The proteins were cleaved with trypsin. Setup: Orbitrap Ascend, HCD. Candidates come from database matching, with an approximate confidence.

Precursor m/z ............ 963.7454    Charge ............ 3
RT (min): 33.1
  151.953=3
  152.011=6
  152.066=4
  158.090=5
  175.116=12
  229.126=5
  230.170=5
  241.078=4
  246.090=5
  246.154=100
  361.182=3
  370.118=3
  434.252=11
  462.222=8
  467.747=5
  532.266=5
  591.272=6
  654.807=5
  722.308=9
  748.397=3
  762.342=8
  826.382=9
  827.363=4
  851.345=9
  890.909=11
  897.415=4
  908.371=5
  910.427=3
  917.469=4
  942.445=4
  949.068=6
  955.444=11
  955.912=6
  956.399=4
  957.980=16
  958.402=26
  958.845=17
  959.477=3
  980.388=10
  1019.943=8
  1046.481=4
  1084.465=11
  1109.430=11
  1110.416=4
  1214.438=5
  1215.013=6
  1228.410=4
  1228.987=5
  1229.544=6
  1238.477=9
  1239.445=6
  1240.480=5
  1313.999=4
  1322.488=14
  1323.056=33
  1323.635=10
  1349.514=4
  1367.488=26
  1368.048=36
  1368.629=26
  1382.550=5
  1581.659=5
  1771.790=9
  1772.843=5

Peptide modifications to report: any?
Yes. Present: a TMTpro tag on the N-terminus.

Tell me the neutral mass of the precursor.
Result 2888.214 Da; calc: (m/z − 1.00728) × 3.

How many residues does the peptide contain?
Residues: 21.

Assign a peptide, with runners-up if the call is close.
(+304.21)-ESRQEEMNSQQEEEEMETDAR
Confidence in the match: 99%

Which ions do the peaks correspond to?
158.090 is y1-NH3 | 175.116 is y1 | 229.126 is y2-NH3 | 246.090 is int. MN | 246.154 is y2 | 361.182 is y3 | 434.252 is b1 | 462.222 is y4 | 467.747 is b5(2+) | 532.266 is b6(2+) | 591.272 is y5 | 654.807 is b8(2+) | 722.308 is y6 | 762.342 is b10(2+) | 826.382 is b11(2+) | 851.345 is y7 | 890.909 is b12(2+) | 917.469 is b5-NH3 | 980.388 is y8 | 1019.943 is b14(2+) | 1046.481 is b6-NH3 | 1084.465 is b15(2+) | 1109.430 is y9 | 1238.477 is y10 | 1349.514 is y11-NH3

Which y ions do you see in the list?
y1, y2, y3, y4, y5, y6, y7, y8, y9 and y10.